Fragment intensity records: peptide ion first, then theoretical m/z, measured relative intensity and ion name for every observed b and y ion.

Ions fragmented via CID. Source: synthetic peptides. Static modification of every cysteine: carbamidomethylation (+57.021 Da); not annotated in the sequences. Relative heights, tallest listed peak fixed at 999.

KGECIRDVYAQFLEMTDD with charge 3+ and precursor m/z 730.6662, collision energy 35
	238.102,1 = b4^2
	249.072,59 = y2
	315.166,3 = b3
	350.119,64 = y3
	430.208,13 = b7^2
	475.197,17 = b4
	479.742,42 = b8^2
	481.160,138 = y4
	561.274,58 = b9^2
	588.281,13 = b5
	596.793,67 = b10^2
	610.202,133 = y5
	660.822,317 = b11^2
	723.287,29 = y6
	734.356,26 = b12^2
	744.382,4 = b6
	790.898,656 = b13^2
	855.419,999 = b14^2
	858.401,16 = y14^2
	859.409,10 = b7
	870.355,87 = y7
	920.940,729 = b15^2
	938.416,15 = y15^2
	958.477,13 = b8
	971.464,619 = b16^2
	998.414,23 = y8
	1002.938,5 = y16^2
	1028.977,128 = b17^2
	1031.448,65 = y17^2
	1069.451,23 = y9
	1121.541,2 = b9
	1192.578,4 = b10
	1232.514,11 = y10
	1320.636,1 = b11
	1331.582,3 = y11
	1709.832,1 = b14

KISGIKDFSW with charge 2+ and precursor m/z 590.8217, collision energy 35
	205.097,162 = y1
	242.186,86 = b2
	250.166,1 = b5^2
	292.129,173 = y2
	314.213,4 = b6^2
	329.218,44 = b3
	386.240,21 = b4
	398.205,12 = y6^2
	426.716,2 = y7^2
	439.198,53 = y3
	445.261,13 = b8^2
	488.777,133 = b9^2
	499.324,269 = b5
	526.774,6 = y9^2
	554.225,31 = y4
	627.419,115 = b6
	682.320,243 = y5
	742.446,128 = b7
	795.404,52 = y6
	852.425,126 = y7
	889.514,210 = b8
	939.457,999 = y8
	976.546,275 = b9
	1052.541,455 = y9

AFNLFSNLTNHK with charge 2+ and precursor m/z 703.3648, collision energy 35
	219.113,36 = b2
	284.172,37 = y2
	333.156,254 = b3
	398.215,80 = y3
	407.214,3 = y7^2
	446.240,167 = b4
	480.749,70 = y8^2
	499.262,180 = y4
	537.291,51 = y9^2
	593.308,104 = b5
	594.312,423 = y10^2
	612.346,111 = y5
	630.312,11 = b11^2
	667.846,78 = y11^2
	680.340,43 = b6
	726.389,196 = y6
	794.383,15 = b7
	813.421,788 = y7
	907.467,82 = b8
	960.490,999 = y8
	1008.515,45 = b9
	1073.574,197 = y9
	1122.558,23 = b10
	1187.617,99 = y10
	1259.617,85 = b11

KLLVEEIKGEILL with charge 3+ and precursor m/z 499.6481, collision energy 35
	242.186,1 = b2
	245.186,10 = y2
	292.194,1 = b5^2
	355.270,3 = b3
	358.270,1 = y3
	393.260,2 = y7^2
	413.258,2 = b7^2
	454.339,7 = b4
	477.305,7 = b8^2
	487.313,2 = y4
	505.816,1 = b9^2
	522.303,1 = y9^2
	544.334,2 = y5
	570.337,10 = b10^2
	583.381,3 = b5
	626.879,156 = b11^2
	672.429,4 = y6
	683.421,999 = b12^2
	712.424,4 = b6
	785.513,2 = y7
	825.508,14 = b7
	914.556,1 = y8
	953.603,1 = b8
	1252.751,1 = b11

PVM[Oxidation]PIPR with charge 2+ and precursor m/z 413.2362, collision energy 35
	175.119,14 = y1
	197.128,236 = b2
	272.172,62 = y2
	315.176,261 = y5^2
	344.164,613 = b3
	364.710,148 = y6^2
	441.217,5 = b4
	482.309,999 = y4
	554.301,35 = b5
	629.344,778 = y5
	651.353,18 = b6
	728.412,34 = y6

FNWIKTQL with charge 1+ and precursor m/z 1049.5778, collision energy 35
	361.208,16 = y3
	448.198,665 = b3
	489.303,527 = y4
	561.282,509 = b4
	602.387,198 = y5
	689.377,162 = b5
	788.466,163 = y6
	790.425,810 = b6
	902.509,22 = y7
	918.483,999 = b7

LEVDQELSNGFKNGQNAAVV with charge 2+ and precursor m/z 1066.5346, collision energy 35
	342.202,18 = b3
	359.229,3 = y4
	457.229,21 = b4
	473.272,10 = y5
	524.283,19 = y10^2
	585.288,37 = b5
	601.330,15 = y6
	653.331,8 = y13^2
	658.352,11 = y7
	714.330,63 = b6
	737.862,5 = b13^2
	766.373,18 = b14^2
	772.395,34 = y8
	774.394,9 = y15^2
	827.415,120 = b7
	830.402,16 = b15^2
	838.424,50 = y16^2
	887.424,77 = b16^2
	900.490,229 = y9
	914.447,304 = b8
	922.942,374 = b17^2
	945.471,48 = y18^2
	958.461,594 = b18^2
	1007.995,999 = b19^2
	1028.490,53 = b9
	1047.558,74 = y10
	1085.511,39 = b10
	1104.580,85 = y11
	1218.623,96 = y12
	1232.579,144 = b11
	1305.655,145 = y13
	1360.674,81 = b12
	1418.739,62 = y14
	1474.717,53 = b13
	1531.739,32 = b14
	1547.781,25 = y15
	1659.797,73 = b15
	1675.840,13 = y16
	1773.840,17 = b16
	1790.867,2 = y17
	1844.877,2 = b17
	1915.914,2 = b18

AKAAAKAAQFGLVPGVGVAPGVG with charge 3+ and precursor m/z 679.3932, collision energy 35
	200.139,1 = b2
	207.129,1 = b5^2
	232.129,1 = y3
	271.176,1 = b3
	329.182,151 = y4
	342.214,1 = b4
	400.219,28 = y5
	406.243,1 = b9^2
	413.251,2 = b5
	479.777,1 = b10^2
	499.287,1 = y6
	508.288,2 = b11^2
	541.346,1 = b6
	556.309,8 = y7
	564.830,19 = b12^2
	612.383,2 = b7
	614.364,150 = b13^2
	662.890,1 = b14^2
	683.420,1 = b8
	691.401,2 = b15^2
	712.399,1 = y9
	740.935,36 = b16^2
	769.446,6 = b17^2
	809.452,53 = y10
	811.478,6 = b9
	812.464,1 = y18^2
	818.980,119 = b18^2
	847.983,1 = y19^2
	854.499,999 = b19^2
	883.502,1 = y20^2
	903.025,2 = b20^2
	908.520,7 = y11
	919.020,2 = y21^2
	931.536,95 = b21^2
	958.547,1 = b10
	981.070,1 = b22^2
	983.068,1 = y22^2
	1015.568,1 = b11
	1021.604,1 = y12
	1078.625,1 = y13
	1128.652,1 = b12
	1225.694,1 = y14
	1227.721,8 = b13
	1353.753,1 = y15

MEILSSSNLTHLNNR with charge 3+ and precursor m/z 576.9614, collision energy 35
	175.119,1 = y1
	202.106,1 = y3^2
	261.090,180 = b2
	289.162,4 = y2
	327.178,6 = y5^2
	374.174,125 = b3
	377.701,6 = y6^2
	403.205,13 = y3
	434.243,7 = y7^2
	487.258,54 = b4
	491.265,18 = y8^2
	516.289,18 = y4
	534.781,30 = y9^2
	607.298,3 = b11^2
	621.813,315 = y11^2
	653.348,22 = y5
	661.323,3 = b6
	663.840,1 = b12^2
	678.355,341 = y12^2
	734.897,999 = y13^2
	748.355,6 = b7
	754.395,17 = y6
	777.883,2 = b14^2
	799.418,194 = y14^2
	862.398,2 = b8
	867.480,5 = y7
	975.482,2 = b9
	981.522,2 = y8
	1068.554,1 = y9
	1076.529,1 = b10
	1155.587,1 = y10
	1213.588,1 = b11
	1242.619,1 = y11
	1468.787,1 = y13

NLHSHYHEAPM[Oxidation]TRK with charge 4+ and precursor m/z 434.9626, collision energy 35
	147.113,2 = y1
	152.111,1 = y2^2
	183.100,24 = b3^2
	197.100,1 = b5^3
	202.634,2 = y3^2
	228.134,39 = b2
	240.467,1 = y6^3
	251.454,6 = b6^3
	276.152,1 = y4^2
	295.146,7 = b5^2
	303.214,4 = y2
	324.679,53 = y5^2
	329.168,55 = y8^3
	340.155,6 = b8^3
	360.197,34 = y6^2
	363.834,10 = b9^3
	365.193,22 = b3
	376.677,25 = b6^2
	383.522,85 = y9^3
	396.184,28 = b10^3
	424.718,59 = y7^2
	429.208,18 = y10^3
	445.196,13 = b11^3
	445.207,13 = b7^2
	452.225,27 = b4
	458.219,196 = y11^3
	493.248,93 = y8^2
	503.905,999 = y12^3
	509.728,33 = b8^2
	541.600,74 = y13^3
	545.247,317 = b9^2
	551.297,6 = y4
	574.779,18 = y9^2
	589.284,31 = b5
	593.773,5 = b10^2
	643.309,16 = y10^2
	648.350,33 = y5
	667.291,4 = b11^2
	686.825,28 = y11^2
	719.387,11 = y6
	752.347,10 = b6
	755.354,1 = y12^2
	848.429,5 = y7
	889.406,1 = b7
	985.488,1 = y8
	1089.486,1 = b9

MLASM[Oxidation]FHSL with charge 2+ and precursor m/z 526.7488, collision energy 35
	219.134,20 = y2
	245.132,297 = b2
	252.134,1 = y4^2
	316.169,129 = b3
	325.652,5 = y5^2
	356.193,26 = y3
	369.168,8 = y6^2
	403.201,28 = b4
	404.687,72 = y7^2
	417.685,14 = b7^2
	461.202,159 = b8^2
	461.229,159 = y8^2
	503.261,120 = y4
	550.236,35 = b5
	650.297,49 = y5
	697.305,11 = b6
	737.329,260 = y6
	808.366,999 = y7
	834.364,31 = b7
	921.396,106 = b8
	921.450,106 = y8

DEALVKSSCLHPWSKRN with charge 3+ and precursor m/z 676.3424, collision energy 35
	209.132,6 = y3^2
	245.077,227 = b2
	289.162,20 = y2
	316.114,390 = b3
	345.688,21 = y5^2
	372.200,32 = b7^2
	394.214,253 = y6^2
	417.257,21 = y3
	429.198,239 = b4
	462.744,19 = y7^2
	504.289,122 = y4
	519.286,23 = y8^2
	528.266,131 = b5
	552.274,48 = b10^2
	599.301,130 = y9^2
	620.803,219 = b11^2
	642.817,140 = y10^2
	656.361,105 = b6
	669.330,28 = b12^2
	686.333,351 = y11^2
	690.368,65 = y5
	743.393,66 = b7
	750.380,984 = y12^2
	762.369,28 = b13^2
	787.421,999 = y6
	799.915,559 = y13^2
	830.425,34 = b8
	856.457,286 = y14^2
	869.933,36 = b15^2
	891.975,165 = y15^2
	924.480,98 = y7
	947.983,90 = b16^2
	956.497,28 = y16^2
	990.456,30 = b9
	1037.564,26 = y8
	1103.540,117 = b10
	1197.595,10 = y9
	1240.599,94 = b11
	1284.627,4 = y10
	1337.652,3 = b12
	1371.659,4 = y11

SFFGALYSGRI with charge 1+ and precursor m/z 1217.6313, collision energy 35
	345.224,11 = y3
	382.176,7 = b3
	432.257,43 = y4
	439.198,14 = b4
	510.235,80 = b5
	595.320,121 = y5
	623.319,90 = b6
	708.404,49 = y6
	779.441,53 = y7
	786.382,83 = b7
	836.462,95 = y8
	873.414,40 = b8
	930.436,24 = b9
	983.531,109 = y9
	1086.537,999 = b10
	1130.599,45 = y10